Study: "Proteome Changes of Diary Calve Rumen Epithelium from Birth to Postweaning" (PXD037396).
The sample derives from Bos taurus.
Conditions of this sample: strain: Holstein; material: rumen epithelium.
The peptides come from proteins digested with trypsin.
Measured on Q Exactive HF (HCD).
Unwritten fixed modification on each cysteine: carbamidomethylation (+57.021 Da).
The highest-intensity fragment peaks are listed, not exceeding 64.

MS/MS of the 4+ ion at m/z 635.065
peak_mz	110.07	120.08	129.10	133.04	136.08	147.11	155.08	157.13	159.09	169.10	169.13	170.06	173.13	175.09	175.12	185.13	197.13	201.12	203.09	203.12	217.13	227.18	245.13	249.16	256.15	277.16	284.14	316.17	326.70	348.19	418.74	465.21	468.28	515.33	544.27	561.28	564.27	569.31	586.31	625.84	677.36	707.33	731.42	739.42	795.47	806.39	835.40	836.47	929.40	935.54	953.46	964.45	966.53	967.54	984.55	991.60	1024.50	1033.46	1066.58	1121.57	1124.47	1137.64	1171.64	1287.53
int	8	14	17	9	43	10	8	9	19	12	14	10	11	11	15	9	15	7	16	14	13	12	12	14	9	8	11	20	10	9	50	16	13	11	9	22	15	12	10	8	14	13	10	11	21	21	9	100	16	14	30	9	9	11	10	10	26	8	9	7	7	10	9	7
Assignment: KSVDNYQECYLAMVPSHAVVAR (prob. 99%)
Modifications: only the fixed ones; Calculated mass: 2536.2203 Da; Share of listed intensity explained: 42%; Bond coverage: 14 of 21; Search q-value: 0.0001; Protein match: Serotransferrin (TF, A0AAA9U1B9); Location: 269-290; Order not fixed by the main ion series: K1-N5, A18-A21
Assigned peaks:
- 175.12: y1
- 515.33: y5
- 326.70: y6^2
- 739.42: y7
- 836.47: y8
- 418.74: y8^2
- 935.54: y9
- 468.28: y9^2
- 1066.58: y10
- 1137.64: y11
- 569.31: y11^2
- 544.27: b5
- 707.33: b6
- 835.40: b7
- 964.45: b8
- 1124.47: b9
- 1287.53: b10
- 316.17: int(LAM)
- 348.19: int(YLA)
- 110.07: immonium H
- 133.04: immonium C(cam)
- 136.08: immonium Y